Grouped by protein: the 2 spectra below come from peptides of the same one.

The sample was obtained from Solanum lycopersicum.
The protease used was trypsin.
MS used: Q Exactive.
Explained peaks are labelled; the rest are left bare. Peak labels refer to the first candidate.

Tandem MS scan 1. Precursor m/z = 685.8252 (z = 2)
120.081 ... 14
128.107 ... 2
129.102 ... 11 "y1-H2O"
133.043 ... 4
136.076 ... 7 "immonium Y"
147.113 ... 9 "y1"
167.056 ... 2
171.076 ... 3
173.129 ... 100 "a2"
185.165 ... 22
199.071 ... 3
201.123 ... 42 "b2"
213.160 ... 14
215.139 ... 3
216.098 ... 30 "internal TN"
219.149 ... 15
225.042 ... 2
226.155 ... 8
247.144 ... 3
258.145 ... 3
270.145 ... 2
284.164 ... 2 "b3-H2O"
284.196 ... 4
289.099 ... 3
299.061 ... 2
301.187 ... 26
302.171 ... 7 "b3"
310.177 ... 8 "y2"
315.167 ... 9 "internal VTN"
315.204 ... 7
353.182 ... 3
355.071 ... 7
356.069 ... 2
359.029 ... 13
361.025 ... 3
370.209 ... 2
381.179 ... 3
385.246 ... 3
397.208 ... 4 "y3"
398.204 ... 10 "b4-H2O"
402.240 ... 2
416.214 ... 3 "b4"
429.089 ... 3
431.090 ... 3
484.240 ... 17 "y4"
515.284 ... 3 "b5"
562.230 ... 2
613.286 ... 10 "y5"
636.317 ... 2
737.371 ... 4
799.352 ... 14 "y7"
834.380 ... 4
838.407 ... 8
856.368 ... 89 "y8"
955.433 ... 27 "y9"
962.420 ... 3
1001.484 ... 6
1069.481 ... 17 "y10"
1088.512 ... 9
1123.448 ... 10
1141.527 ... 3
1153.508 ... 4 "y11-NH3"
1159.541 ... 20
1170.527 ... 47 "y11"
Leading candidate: TVTNVGDAESSYK
ID confidence: high, 99%
Probably co-isolated: IVASYTTTTGETK (2+), giving b2 at 213.160, b3 at 284.196, y6 at 636.317, y7 at 737.371, y9 at 1001.484, y10 at 1088.512, y11 at 1159.541

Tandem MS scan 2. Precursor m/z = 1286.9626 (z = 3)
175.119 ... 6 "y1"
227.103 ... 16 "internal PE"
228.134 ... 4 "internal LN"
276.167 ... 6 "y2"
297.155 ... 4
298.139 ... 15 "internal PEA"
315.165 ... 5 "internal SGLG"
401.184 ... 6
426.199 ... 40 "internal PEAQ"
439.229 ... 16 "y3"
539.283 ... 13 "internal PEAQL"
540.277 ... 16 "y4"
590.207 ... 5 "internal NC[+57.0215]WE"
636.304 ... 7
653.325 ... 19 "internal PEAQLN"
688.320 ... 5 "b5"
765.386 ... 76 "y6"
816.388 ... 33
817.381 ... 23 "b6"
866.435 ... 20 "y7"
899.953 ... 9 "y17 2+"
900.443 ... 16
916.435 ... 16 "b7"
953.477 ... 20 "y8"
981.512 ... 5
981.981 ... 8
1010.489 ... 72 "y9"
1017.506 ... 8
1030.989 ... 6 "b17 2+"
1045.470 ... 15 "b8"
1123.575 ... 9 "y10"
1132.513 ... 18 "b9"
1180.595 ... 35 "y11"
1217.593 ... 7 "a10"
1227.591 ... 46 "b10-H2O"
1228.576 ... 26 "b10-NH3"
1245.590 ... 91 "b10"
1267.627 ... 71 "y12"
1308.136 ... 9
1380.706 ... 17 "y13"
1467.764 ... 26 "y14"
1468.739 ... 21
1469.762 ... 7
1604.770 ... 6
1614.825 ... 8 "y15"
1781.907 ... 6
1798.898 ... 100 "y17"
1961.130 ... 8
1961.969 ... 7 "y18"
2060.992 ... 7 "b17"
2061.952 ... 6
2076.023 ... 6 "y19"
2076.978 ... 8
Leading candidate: KVNC[+57.0215]WEVESIPEAQLNYPSFSISGLGSTPQTYTR
ID confidence: high, 99%

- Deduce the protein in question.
  Uncharacterized protein (A0A3Q7HTM2).